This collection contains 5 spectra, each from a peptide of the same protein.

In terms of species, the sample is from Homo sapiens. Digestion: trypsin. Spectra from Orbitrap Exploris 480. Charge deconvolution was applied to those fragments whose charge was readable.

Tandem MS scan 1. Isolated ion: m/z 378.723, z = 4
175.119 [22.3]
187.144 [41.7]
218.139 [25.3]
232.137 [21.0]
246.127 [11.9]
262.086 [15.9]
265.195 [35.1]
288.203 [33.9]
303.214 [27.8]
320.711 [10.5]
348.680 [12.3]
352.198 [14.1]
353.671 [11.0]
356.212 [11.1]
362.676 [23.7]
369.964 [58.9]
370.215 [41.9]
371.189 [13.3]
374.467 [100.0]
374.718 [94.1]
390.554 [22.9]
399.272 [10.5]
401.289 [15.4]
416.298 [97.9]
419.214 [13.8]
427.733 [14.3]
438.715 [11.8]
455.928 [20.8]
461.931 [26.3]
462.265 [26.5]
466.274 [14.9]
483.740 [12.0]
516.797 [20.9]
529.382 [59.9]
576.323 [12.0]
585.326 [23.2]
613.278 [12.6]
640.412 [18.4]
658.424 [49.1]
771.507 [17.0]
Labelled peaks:
b(4)-NH3^2+ 232.137
internal TC[+57.0215] 262.086
y(4)^2+ 265.195
y(2) 303.214
y(5)-H2O^2+ 320.711
internal TLH 352.198
b(6)-NH3^2+ 362.676
b(6)^2+ 371.189
p-NH3^4+ 374.467
p-NH3^4+ isotope 374.718
y(9)^3+ 390.554
y(3)-NH3 399.272
y(3) 416.298
b(7)-NH3^2+ 419.214
b(7)^2+ 427.733
b(11)^3+ 455.928
y(11)^3+ 461.931
y(11)^3+ isotope 462.265
y(7)^2+ 466.274
b(8)-NH3^2+ 483.740
y(8)^2+ 516.797
y(4) 529.382
y(9)-H2O^2+ 576.323
y(9)^2+ 585.326
y(5)-H2O 640.412
y(5) 658.424
y(6) 771.507
Likeliest peptide: KTLHTC[+57.0215]LELLRK
Match probability: 0.99

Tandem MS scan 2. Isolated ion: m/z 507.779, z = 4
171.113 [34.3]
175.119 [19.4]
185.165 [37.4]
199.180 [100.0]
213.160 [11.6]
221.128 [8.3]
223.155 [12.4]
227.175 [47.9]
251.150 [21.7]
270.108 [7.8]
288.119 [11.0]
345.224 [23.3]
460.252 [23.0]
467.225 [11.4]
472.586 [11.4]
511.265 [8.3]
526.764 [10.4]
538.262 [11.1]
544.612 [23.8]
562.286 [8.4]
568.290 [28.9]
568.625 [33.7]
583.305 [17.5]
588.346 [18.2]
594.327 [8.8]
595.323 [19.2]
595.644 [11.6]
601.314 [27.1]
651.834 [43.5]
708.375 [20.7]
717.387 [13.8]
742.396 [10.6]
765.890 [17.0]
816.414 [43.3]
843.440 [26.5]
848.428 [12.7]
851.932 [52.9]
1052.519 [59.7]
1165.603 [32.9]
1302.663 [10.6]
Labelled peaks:
internal VA 171.113
y(1) 175.119
internal LV-CO 185.165
a(2) 199.180
internal LV 213.160
internal IH-CO 223.155
b(2) 227.175
internal IH 251.150
internal ATD-H2O 270.108
internal ATD 288.119
y(3) 345.224
y(4) 460.252
internal TDIH 467.225
y(12)^3+ 472.586
y(9)^2+ 526.764
y(14)^3+ 544.612
y(15)^3+ 568.290
y(15)^3+ isotope 568.625
y(10)^2+ 583.305
y(5) 588.346
y(16)^3+ 601.314
y(11)^2+ 651.834
y(12)^2+ 708.375
y(6) 717.387
y(13)^2+ 765.890
y(14)^2+ 816.414
y(7) 848.428
y(15)^2+ 851.932
y(9) 1052.519
y(10) 1165.603
y(11) 1302.663
Likeliest peptide: ILVATDIHLGFMEKDAVR
Match probability: 0.99

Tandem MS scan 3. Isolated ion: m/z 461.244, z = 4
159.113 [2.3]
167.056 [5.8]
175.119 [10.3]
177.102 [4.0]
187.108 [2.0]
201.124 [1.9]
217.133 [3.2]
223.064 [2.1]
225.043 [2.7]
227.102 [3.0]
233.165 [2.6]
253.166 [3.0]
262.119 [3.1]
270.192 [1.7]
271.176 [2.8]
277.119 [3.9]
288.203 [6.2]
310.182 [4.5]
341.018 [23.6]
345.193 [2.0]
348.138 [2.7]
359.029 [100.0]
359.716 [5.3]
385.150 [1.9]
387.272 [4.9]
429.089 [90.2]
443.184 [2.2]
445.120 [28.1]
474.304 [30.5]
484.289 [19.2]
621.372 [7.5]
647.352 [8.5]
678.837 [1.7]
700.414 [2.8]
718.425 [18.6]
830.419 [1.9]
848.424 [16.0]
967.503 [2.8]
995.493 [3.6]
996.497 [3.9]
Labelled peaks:
y(1) 175.119
b(2)-NH3 253.166
internal GGF 262.119
b(2) 270.192
y(2)-NH3 271.176
y(2) 288.203
y(6)^2+ 359.716
y(3) 387.272
y(4) 474.304
b(4) 484.289
y(5) 621.372
b(5) 647.352
y(6)-H2O 700.414
y(6) 718.425
b(8)-H2O 830.419
b(8) 848.424
a(9) 967.503
b(9) 995.493
b(9) isotope 996.497
Likeliest peptide: LRVDYSGGFEPFSVLR
Match probability: 0.99

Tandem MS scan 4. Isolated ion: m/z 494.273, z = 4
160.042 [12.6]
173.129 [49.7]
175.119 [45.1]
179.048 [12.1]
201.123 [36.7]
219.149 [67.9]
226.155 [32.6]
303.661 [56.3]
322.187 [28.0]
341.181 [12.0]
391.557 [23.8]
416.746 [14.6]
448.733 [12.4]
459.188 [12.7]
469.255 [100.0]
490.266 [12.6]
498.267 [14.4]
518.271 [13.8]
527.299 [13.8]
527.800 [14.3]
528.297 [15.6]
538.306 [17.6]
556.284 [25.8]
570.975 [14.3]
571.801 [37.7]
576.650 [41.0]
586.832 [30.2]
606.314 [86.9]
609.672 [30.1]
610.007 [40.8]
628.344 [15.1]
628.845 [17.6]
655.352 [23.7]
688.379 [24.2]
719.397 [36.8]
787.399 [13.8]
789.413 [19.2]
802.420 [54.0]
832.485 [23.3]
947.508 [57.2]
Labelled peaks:
y(1) 175.119
a(2) 219.149
internal PK 226.155
y(4)^2+ 303.661
y(2) 322.187
internal PKD 341.181
y(9)^3+ 391.557
y(6)^2+ 416.746
y(3) 469.255
b(4) 518.271
y(8)^2+ 538.306
b(10)^2+ 571.801
y(14)^3+ 576.650
y(9)^2+ 586.832
y(4) 606.314
y(15)^3+ 609.672
y(15)^3+ isotope 610.007
b(11)^2+ 628.344
b(11)^2+ isotope 628.845
b(6) 688.379
y(5) 719.397
b(7) 802.420
y(6) 832.485
y(7) 947.508
Likeliest peptide: FVDRVANPKDIIHFFR
Match probability: 0.99

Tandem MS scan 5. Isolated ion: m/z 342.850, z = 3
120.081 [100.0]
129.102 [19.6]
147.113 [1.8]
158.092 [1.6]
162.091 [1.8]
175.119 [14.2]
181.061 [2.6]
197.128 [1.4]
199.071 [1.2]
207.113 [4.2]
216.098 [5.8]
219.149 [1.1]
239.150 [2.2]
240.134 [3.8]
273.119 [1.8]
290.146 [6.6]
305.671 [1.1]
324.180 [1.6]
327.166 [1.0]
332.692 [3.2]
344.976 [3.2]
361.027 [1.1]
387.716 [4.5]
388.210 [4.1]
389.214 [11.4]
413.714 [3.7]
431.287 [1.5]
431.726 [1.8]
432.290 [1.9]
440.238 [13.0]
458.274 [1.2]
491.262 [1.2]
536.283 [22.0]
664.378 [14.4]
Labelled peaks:
immonium F 120.081
y(1)-NH3 158.092
y(1) 175.119
a(2) 207.113
internal SQ 216.098
y(2)-NH3 273.119
y(2) 290.146
y(5)-NH3^2+ 324.180
y(5)^2+ 332.692
y(6)-H2O^2+ 387.716
y(6)-NH3^2+ 388.210
y(3) 389.214
y(7)-NH3^2+ 431.726
y(7)^2+ 440.238
b(4) 491.262
y(4) 536.283
y(5) 664.378
Likeliest peptide: FSQKFVDR
Match probability: 0.99

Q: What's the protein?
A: Double-strand break repair protein MRE11 (MRE11, P49959).

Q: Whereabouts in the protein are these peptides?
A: ILVATDIHLGFMEKDAVR (15-32), KTLHTCLELLRK (70-81), LRVDYSGGFEPFSVLR (365-380), FSQKFVDR (381-388), FVDRVANPKDIIHFFR (385-400).

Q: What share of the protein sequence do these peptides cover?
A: Residue count: 66 covered of 708 total (9%).